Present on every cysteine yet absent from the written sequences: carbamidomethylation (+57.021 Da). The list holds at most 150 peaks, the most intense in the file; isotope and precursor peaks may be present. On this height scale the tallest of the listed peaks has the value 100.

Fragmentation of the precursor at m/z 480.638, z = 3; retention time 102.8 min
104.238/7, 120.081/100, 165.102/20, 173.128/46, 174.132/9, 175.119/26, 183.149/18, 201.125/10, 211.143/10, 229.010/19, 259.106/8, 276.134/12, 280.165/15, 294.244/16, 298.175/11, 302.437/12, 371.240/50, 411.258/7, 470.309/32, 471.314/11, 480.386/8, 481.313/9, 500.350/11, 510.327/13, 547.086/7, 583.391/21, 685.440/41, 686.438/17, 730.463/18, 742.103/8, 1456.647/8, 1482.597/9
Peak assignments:
175.119 → y1 +R
371.240 → y3 +PV
470.309 → y4 +V
583.391 → y5 +L
730.463 → y6 +F
201.125 → b2 +SL
298.175 → b3 +P
411.258 → b4 +I
280.165 → b3-H2O
173.128 → a2
183.149 → LP-CO internal
211.143 → LP internal
510.327 → PISLV internal
120.081 → imm. F
174.132 → a2 M+1
471.314 → y4 M+1
Interpretation: SLPISLVFLVPVR - firm, 99%
Chemical formula: C70H118N16O16 | Bonds covered: 8 of 12 | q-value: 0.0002 | Protein match: Integrin alpha-M (ITGAM, P11215) | Residues: 964-976 | Taxon: Homo sapiens

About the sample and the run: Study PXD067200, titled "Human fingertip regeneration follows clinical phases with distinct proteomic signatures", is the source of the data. Species sampled: Homo sapiens. Sample conditions: material: wound fluid; clinical group: fingertip amputation wound; treatment: silicone finger cap. Digested with trypsin. The peptides were measured on Q Exactive HF.